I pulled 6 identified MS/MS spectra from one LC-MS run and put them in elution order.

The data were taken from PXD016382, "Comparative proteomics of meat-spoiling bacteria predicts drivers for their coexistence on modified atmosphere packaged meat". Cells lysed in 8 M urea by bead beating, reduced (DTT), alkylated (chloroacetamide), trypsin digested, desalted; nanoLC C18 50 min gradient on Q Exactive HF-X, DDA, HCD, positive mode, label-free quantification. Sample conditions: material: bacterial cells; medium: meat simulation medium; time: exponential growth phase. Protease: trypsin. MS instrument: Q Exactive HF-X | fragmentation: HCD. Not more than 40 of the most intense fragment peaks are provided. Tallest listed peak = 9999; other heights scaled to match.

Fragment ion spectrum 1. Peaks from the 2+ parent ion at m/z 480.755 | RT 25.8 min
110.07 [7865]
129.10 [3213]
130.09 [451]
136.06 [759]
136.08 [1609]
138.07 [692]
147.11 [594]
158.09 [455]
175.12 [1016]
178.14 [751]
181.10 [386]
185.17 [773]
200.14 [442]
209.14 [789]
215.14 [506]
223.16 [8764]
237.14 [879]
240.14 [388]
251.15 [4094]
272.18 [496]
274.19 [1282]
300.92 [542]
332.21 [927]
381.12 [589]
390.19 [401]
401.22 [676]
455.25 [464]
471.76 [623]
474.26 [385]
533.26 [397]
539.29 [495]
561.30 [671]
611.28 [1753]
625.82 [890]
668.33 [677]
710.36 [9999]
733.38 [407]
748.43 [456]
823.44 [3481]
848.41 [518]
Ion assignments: y1 +R (175.12); y5 (611.28); y6 +V (710.36); y7 +I (823.44); b2 +HI (251.15); b4(2+) +VE (240.14); y1-NH3 (158.09); b3-H2O (332.21); a2 (223.16); imm. H (110.07); imm. Y (136.08)
Candidates:
#1 HIVESYGR, probability 99%
PTMs: none
Organism: Leuconostoc gasicomitatum
Order not shown by the fragments: S5-G7

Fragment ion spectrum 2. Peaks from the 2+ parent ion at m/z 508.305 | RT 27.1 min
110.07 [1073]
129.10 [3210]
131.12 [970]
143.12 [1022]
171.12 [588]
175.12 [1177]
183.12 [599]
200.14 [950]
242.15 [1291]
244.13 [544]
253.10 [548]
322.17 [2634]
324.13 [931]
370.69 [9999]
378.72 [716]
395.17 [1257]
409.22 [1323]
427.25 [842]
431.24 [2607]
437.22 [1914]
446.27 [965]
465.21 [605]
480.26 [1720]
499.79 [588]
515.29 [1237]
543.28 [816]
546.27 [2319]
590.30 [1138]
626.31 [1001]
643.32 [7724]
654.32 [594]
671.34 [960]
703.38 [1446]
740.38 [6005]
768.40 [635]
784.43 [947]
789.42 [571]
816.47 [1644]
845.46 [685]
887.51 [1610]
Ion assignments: y1 +R (175.12); y5 (590.30); y6 +L (703.38); y7 +I (816.47); y8 +A (887.51); b2 +KA (200.14); b2-NH3 (183.12); prec-NH3(2+) (499.79)
Candidates:
#1 KAILNTAER, probability 90%
PTMs: none
Order not shown by the fragments: N5-E8

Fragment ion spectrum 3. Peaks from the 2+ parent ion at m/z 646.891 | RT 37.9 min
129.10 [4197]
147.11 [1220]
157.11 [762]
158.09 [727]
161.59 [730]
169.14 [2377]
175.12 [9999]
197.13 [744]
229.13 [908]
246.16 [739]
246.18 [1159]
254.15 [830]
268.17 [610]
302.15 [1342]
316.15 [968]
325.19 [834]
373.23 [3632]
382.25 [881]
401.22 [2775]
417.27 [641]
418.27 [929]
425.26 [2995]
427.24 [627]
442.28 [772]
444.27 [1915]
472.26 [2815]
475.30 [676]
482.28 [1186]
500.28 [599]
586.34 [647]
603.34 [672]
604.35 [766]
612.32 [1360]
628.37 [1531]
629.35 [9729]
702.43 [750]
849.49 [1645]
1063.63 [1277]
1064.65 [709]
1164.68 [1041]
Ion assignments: y1 +K (147.11); y4 +SQI (475.30); y6 +VQ (702.43); y7 +F (849.49); y7(2+) (425.26); y9 +TI (1063.63); y10 +T (1164.68); y1-H2O (129.10)
Candidates:
#1 KTTIFVQSQIK, probability 90%
PTMs: none
Order not shown by the fragments: T3-I4, V6-Q7, S8-I10

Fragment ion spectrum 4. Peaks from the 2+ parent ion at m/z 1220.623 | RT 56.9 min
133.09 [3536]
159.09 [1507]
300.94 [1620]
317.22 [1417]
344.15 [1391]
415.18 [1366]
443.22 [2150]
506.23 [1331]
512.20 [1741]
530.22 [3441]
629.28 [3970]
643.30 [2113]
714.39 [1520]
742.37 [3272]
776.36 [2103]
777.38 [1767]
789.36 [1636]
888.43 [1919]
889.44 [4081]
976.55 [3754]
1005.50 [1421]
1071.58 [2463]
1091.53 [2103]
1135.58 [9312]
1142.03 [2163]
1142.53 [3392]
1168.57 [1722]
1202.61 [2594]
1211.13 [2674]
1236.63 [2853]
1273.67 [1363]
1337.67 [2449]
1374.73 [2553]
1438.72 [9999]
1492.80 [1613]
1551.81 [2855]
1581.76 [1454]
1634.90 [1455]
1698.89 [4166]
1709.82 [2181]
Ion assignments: y3 +VAK (317.22); y11 (1135.58); y12 +T (1236.63); y13 +T (1337.67); y14 +T (1438.72); y15 +I (1551.81); y16 +F (1698.89); b4 (415.18); b5 +D (530.22); b6 +L (643.30); b7 +V (742.37); b8 +F (889.44); y11-CH4SO (1071.58); y14-CH4SO (1374.73); b5-H2O (512.20); int. DDL (344.15); int. DDLV (443.22)
Candidates:
#1 IGEDDLVFITTTPSTAM[+15.9949]ESVVAK, probability 90%
PTMs: oxidation on M17
Order not shown by the fragments: I1-D4, P13-V20, V21-K23

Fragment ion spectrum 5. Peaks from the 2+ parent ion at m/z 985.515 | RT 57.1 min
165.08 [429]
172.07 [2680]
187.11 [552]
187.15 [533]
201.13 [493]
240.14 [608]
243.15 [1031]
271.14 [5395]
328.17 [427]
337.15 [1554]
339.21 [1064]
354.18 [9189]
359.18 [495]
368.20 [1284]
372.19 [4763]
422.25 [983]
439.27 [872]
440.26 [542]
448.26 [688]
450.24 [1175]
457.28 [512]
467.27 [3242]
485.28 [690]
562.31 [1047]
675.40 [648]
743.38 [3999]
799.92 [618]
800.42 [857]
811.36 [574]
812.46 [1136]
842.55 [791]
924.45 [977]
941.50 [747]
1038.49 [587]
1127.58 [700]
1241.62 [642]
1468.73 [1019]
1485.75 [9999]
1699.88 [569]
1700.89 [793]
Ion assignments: y4 (448.26); y5 +N (562.31); y6 +I (675.40); y8 +EH (941.50); y9 +W (1127.58); y10 +N (1241.62); y12 +PF (1485.75); y12(2+) (743.38); y13(2+) +I (799.92); y14 +T (1699.88); b2 +NG (172.07); b3 +V (271.14); b4 +T (372.19); b5 +I (485.28); y12-NH3 (1468.73); b4-H2O (354.18); b5-H2O (467.27); a3 (243.15); a5 (457.28); int. VT (201.13); int. PFN (359.18); int. PFNWEH (811.36); y13(2+) M+1 (800.42); y14 M+1 (1700.89)
Candidates:
#1 NGVTIPFNWEHINGPFK, probability 99%
PTMs: none
Order not shown by the fragments: N1-G2, P6-F7, E10-H11, G14-K17

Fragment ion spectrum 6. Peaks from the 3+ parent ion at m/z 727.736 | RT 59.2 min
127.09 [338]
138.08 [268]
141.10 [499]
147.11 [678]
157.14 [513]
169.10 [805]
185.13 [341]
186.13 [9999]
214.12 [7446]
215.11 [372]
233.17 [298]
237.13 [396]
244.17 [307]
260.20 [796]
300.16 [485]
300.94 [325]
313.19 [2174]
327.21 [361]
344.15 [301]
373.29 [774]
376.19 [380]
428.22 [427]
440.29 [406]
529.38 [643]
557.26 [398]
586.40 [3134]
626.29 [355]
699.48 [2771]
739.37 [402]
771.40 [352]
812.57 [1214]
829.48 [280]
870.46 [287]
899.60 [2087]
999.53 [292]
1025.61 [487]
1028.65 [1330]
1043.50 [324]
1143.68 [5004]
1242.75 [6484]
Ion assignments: y1 +K (147.11); y3 +ND (376.19); y7 (829.48); y9 +PV (1025.61); b2 +LA (185.13); b3 +D (300.16); b10 (1043.50); a2 (157.14)
Candidates:
#1 LADIGSDHAYLPVNLLLNDK, probability 90%
PTMs: none
Order not shown by the fragments: L1-A2, I4-Y10, P12-V13, N14-L17, N18-D19
Probable second peptide in the scan: NVVDESILGGVILK, charge 2, m/z 728.43; its peaks: b2 (214.12); y2 (260.20); b3 (313.19); y3 (373.29); b4 (428.22); y5 (529.38); b5 (557.26); y6 (586.40); y7 (699.48); y8 (812.57); b8 (870.46); y9 (899.60); y10 (1028.65); y11 (1143.68); y12 (1242.75)